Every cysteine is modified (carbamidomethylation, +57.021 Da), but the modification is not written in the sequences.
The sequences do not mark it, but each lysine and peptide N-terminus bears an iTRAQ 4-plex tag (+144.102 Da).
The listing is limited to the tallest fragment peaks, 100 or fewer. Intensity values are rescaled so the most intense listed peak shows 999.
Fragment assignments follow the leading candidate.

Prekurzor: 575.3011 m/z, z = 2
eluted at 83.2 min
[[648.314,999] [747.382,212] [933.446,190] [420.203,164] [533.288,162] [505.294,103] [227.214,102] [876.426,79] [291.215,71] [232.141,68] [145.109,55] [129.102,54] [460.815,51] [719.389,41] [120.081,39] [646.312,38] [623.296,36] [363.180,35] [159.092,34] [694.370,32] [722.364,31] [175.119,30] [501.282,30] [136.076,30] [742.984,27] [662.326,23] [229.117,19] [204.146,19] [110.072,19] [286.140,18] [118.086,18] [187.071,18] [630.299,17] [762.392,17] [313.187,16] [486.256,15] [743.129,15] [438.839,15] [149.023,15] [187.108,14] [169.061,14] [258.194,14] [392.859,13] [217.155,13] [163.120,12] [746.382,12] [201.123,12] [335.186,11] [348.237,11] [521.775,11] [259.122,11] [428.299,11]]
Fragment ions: 648.314 b5, 747.382 b6, 933.446 b8, 420.203 b3, 533.288 b4, 505.294 a4, 876.426 b7, 232.141 b1, 145.109 whole tag, 719.389 a6, 363.180 b2, 229.117 internal LD, 204.146 a1, 286.140 internal GLD, 118.086 y1, 187.071 internal EG, 630.299 b5-H2O, 169.061 internal EG-H2O, 217.155 y2, 201.123 internal LD-CO, 335.186 a2
Plausible peptides:
1. SMGLDVEGVV (prob. 0.99)
Precursor error: +0.6 ppm
Intensity explained: 73%
Bonds covered: 9 of 9
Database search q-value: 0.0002
From protein: Large ribosomal subunit protein uL11 (rplK, Q5F5R1)
Organism: Neisseria gonorrhoeae
Order taken from the database: none

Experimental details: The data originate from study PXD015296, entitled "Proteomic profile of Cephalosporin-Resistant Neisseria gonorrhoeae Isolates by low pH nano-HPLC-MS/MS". Material from Neisseria gonorrhoeae was analysed. Sample conditions: material: cells; medium: GC agar; time: 20 h growth; extract: whole-cell lysate, tryptic peptides; itraq channels: reference strain ATCC 49226 (114) and three cephalosporin-resistant clinical isolates (115, 116, 117). Proteolytic enzyme: trypsin. Instrument of acquisition: Q Exactive.